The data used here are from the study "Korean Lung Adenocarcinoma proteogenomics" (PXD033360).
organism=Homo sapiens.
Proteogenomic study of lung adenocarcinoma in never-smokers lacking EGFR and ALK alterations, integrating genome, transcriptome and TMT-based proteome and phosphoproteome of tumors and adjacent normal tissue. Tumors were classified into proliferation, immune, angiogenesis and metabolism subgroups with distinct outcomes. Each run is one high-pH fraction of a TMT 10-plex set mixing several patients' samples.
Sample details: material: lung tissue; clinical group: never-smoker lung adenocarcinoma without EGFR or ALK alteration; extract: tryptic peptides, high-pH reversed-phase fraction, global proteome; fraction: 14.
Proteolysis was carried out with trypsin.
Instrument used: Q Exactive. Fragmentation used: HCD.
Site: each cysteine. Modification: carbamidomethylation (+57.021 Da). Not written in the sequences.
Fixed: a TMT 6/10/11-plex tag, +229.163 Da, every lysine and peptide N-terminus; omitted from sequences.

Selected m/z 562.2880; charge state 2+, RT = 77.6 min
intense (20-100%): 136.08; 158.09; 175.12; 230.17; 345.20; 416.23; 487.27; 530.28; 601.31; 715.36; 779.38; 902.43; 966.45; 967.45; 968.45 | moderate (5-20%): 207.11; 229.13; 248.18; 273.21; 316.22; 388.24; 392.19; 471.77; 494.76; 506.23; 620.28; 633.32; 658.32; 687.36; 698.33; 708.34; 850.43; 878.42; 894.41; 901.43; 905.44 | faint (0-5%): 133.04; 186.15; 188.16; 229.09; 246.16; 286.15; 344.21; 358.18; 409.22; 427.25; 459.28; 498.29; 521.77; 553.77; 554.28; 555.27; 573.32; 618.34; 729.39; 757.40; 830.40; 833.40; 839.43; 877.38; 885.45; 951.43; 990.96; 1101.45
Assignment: DAANNYAR
Probability correct: 99%
Also possible: none in contention
Mods: only the fixed ones
Molecular formula: C44[13C]4H75N14[15N]O16
Calculated mass: 1122.5621 Da
Precursor error: -0.6 ppm
Explained intensity: 61%
Precursor neutral mass: 1122.561 Da
Specificity: one end was not made by the enzyme
Residues whose order the peaks leave open: none
Ion assignments: 136.08 immonium Y | 158.09 y1-NH3 | 175.12 y1 | 229.09 int. NN | 229.13 y2-NH3 | 230.17 tag ion | 246.16 y2 | 345.20 b1 | 388.24 a2 | 392.19 y3-NH3 | 409.22 y3 | 416.23 b2 | 459.28 a3 | 487.27 b3 | 506.23 y4-NH3 | 553.77 prec-NH3²⁺ | 554.28 prec-NH3²⁺ M+1 | 573.32 a4 | 601.31 b4 | 620.28 y5-NH3 | 687.36 a5 | 698.33 b5-NH3 | 708.34 y6 | 715.36 b5 | 779.38 y7 | 850.43 a6 | 878.42 b6